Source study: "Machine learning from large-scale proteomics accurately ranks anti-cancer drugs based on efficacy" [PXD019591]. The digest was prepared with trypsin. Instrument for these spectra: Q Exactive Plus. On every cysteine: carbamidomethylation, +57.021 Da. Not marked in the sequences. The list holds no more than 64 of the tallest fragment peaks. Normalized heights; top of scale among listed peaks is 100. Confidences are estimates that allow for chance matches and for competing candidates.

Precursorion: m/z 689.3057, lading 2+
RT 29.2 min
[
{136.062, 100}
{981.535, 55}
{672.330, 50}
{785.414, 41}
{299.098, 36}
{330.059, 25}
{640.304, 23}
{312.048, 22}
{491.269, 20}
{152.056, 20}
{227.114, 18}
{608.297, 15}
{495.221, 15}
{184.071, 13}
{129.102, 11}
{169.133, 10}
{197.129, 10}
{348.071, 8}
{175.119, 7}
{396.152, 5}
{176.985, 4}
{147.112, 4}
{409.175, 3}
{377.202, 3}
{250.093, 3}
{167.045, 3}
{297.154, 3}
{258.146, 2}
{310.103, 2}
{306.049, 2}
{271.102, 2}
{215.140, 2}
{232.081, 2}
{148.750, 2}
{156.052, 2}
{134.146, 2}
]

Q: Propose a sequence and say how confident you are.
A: NS[Phospho]DPVIGTHTEK [99%]

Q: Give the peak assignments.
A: 129.102 y1-H2O, 147.112 y1, 169.133 int(PV-CO), 184.071 b2-H3PO4, 197.129 int(PV), 258.146 y2-H2O, 299.098 b3-H3PO4, 377.202 y3, 396.152 b4-H3PO4, 491.269 y9++, 495.221 b5-H3PO4, 608.297 b6-H3PO4, 672.330 y6, 785.414 y7, 981.535 y9

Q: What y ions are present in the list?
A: y1, y3, y6, y7 and y9.

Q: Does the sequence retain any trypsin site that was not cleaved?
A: No site was missed.